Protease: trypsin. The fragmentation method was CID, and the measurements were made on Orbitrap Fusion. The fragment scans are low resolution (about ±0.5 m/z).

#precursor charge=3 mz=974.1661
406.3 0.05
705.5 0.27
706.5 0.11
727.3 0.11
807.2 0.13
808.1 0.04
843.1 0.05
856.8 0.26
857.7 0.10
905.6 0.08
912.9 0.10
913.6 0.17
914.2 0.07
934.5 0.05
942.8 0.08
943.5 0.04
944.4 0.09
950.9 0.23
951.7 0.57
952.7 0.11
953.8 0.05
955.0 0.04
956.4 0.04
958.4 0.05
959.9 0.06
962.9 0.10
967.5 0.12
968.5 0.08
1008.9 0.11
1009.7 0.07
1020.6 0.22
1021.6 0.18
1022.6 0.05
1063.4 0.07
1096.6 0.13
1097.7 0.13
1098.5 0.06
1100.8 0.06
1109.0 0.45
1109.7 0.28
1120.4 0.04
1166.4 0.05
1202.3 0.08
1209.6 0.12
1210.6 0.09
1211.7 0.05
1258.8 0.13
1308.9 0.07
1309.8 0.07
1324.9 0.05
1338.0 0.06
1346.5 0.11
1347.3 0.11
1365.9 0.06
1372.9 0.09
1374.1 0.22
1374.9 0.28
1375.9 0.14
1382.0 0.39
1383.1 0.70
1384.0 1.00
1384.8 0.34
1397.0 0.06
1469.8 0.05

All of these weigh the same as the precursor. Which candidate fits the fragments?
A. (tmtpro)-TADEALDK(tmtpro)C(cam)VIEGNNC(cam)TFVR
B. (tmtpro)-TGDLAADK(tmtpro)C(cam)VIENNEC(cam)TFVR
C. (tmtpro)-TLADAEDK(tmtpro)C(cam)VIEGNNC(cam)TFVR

C = (tmtpro)-TLADAEDK(tmtpro)C(cam)VIEGNNC(cam)TFVR.

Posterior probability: 0.99
Fragment matches: 406.3 b(1); 705.5 b(4); 706.5 b(4) isotope; 727.3 b(8)(2+); 807.2 b(9)(2+); 856.8 b(10)(2+); 905.6 b(6); 912.9 b(11)(2+); 967.5 y(8); 968.5 y(8) isotope; 1008.9 y(14)(2+); 1020.6 b(7); 1021.6 b(7) isotope; 1096.6 y(9); 1109.0 y(16)(2+); 1120.4 b(15)(2+); 1209.6 y(10); 1210.6 y(10) isotope; 1374.1 b(19)(2+)